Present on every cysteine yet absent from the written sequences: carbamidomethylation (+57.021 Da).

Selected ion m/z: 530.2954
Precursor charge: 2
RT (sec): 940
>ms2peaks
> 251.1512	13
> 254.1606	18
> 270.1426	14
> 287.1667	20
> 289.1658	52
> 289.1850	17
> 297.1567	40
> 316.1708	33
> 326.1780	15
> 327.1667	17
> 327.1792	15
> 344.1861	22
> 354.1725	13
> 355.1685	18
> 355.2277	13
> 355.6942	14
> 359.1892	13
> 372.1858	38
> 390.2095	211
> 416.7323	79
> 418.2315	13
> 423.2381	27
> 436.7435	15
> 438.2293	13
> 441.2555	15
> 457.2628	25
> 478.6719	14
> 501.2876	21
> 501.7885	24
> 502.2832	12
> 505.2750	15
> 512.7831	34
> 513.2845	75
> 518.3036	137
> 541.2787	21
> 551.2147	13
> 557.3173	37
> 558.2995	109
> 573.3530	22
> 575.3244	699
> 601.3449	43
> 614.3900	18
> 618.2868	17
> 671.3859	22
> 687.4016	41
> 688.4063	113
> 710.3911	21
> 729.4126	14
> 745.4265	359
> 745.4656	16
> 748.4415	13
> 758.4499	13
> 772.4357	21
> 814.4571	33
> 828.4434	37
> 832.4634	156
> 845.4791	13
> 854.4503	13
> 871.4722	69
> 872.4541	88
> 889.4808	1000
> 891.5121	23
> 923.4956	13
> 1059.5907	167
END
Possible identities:
#1 GIGSGLGKTGGR [confident]
Calculated mass: 1058.5833 Da
Matched intensity: 81%
Bonds covered: 10 of 11
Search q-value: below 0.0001
Precursor neutral mass: 1058.576 Da
Order not fixed by the main ion series: G11-R12
Fragment matches: 289.1658: y3 | 297.1567: b4-18 | 327.1792: b8-17(2+) | 354.1725: b5-18 | 372.1858: b5 | 390.2095: y4 | 416.7323: y9(2+) | 501.7885: y11(2+) | 518.3036: y5 | 557.3173: y6-18 | 558.2995: y6-17 | 575.3244: y6 | 671.3859: y7-17 | 688.4063: y7 | 745.4265: y8 | 814.4571: y9-18 | 828.4434: b10 | 832.4634: y9 | 871.4722: y10-18 | 872.4541: y10-17 | 889.4808: y10 | 1059.5907: p

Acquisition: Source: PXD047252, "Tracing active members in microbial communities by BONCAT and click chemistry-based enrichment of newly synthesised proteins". Organisms in this study: Saccharomyces cerevisiae and Escherichia coli str. K-12 substr. W3110. Recorded for this sample: extract: newly synthesised protein eluate (amino acid-blocked streptavidin beads). The protease here was trypsin. MS/MS acquired on Bruker Daltonics timsTOF series.